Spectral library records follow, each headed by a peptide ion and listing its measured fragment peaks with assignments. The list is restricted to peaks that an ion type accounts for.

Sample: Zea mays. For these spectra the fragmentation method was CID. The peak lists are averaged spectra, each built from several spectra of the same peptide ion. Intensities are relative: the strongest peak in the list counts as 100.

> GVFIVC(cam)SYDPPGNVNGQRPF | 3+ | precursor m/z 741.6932
```text
304.16|20 [b3]
305.16|3 [b3+i]
417.24|33 [b4]
419.23|7 [y3]
465.24|4 [int PPGNV]
466.24|8 [y8^2]
488.32|8 [a5]
516.32|21 [b5]
526.15|20 [int C(cam)SYD]
543.27|11 [y10^2]
583.28|17 [y11-NH3^2]
591.80|100 [y11^2]
604.31|28 [y5]
649.31|19 [y12^2]
676.34|15 [b6]
701.33|5 [y6-NH3]
718.35|88 [y6]
735.37|4 [a7]
763.37|8 [b7]
765.36|8 [y14-H2O^2]
774.36|7 [y14^2]
817.42|19 [y7]
845.86|8 [y15-NH3^2]
854.37|19 [y15^2]
895.40|7 [y16-NH3^2]
895.89|5 [y16-NH3^2+i]
903.91|12 [y16^2]
926.44|5 [b8]
931.46|8 [y8]
988.49|15 [y9]
989.48|10 [y9+i]
1023.45|4 [b9-H2O]
1025.45|3 [y18-NH3^2]
1041.46|40 [b9]
1085.53|16 [y10]
1182.59|9 [y11]
```
Confidence: very high